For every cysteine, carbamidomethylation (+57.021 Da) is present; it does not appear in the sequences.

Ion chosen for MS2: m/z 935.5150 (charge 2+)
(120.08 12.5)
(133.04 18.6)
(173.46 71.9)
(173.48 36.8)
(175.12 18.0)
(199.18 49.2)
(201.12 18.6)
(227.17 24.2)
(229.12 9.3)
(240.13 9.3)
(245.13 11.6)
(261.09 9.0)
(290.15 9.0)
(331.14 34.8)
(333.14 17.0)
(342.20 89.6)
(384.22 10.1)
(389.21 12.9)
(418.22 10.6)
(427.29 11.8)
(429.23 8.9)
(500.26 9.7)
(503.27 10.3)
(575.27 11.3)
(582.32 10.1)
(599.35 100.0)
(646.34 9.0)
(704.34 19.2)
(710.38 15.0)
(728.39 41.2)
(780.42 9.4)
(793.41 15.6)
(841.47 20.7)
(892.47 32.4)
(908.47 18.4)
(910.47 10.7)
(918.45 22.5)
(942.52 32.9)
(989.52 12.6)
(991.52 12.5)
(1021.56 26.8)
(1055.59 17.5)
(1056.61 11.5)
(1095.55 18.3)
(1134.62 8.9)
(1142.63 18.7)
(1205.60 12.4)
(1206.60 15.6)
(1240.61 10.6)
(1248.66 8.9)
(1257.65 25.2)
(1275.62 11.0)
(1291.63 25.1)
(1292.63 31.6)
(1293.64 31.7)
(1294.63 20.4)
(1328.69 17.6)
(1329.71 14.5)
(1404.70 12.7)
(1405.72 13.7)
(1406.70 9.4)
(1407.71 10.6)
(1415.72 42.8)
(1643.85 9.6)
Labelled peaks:
ion	m/z
y3	389.21
y5	599.35
y7	841.47
y8	942.52
y9	1055.59
y11	1257.65
y12	1328.69
y13	1415.72
y15	1643.85
b2	227.17
b3	342.20
b7	728.39
b11	1142.63
y5-NH3	582.32
y11-NH3	1240.61
b7-H2O	710.38
b9-H2O	910.47
a2	199.18
internal IS	201.12
Sequence: IIDISADSLTIEPLNQK
Est. probability: 0.99
Not ruled out: -
Elemental formula: C82H140N20O29
Calculated monoisotopic mass: 1869.0095 Da
Precursor error: +3.2 ppm
Share of listed intensity explained: 43%
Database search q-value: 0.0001
Source protein: Unconventional myosin-VI-like isoform X1 (ROHU_026108, A0A498MBZ1)
Position in protein: 50-66
Residues the ladder does not order: P13-L14, N15-K17

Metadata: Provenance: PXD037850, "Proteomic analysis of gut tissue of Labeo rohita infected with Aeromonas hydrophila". The sample was prepared from Labeo rohita. Sample details: material: intestine tissue; treatment: vehicle (PBS injection); time: 48 hours post infection. The peptides come from proteins digested with trypsin. Fragment spectra were generated by HCD and measured on Orbitrap Fusion.